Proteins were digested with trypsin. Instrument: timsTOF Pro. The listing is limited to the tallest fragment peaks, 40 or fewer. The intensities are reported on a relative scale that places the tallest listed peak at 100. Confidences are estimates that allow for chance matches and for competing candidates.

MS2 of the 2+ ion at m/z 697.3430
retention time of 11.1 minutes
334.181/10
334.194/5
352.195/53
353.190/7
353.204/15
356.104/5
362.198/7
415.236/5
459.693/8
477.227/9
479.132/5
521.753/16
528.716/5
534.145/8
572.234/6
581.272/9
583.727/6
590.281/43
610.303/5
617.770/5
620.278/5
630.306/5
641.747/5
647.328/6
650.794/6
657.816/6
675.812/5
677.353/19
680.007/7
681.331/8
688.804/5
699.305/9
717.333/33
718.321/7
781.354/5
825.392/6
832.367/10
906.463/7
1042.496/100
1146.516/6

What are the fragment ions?
m/z 362.20: y3 +NTK
m/z 620.28: y5 +EE
m/z 717.33: y6 +P
m/z 832.37: y7 +D
m/z 1042.50: y9 +PL
m/z 521.75: y9++
m/z 590.28: y10++ +H
m/z 352.20: b3 +TLH
m/z 677.35: b6 +PLD
m/z 1146.52: b10
m/z 581.27: y10-H2O++
m/z 334.18: b3-H2O

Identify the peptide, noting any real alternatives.
1) TLHPLDPEENTK: 99%

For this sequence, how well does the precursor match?
The calculated m/z is 697.3515, so the error is -12.2 ppm.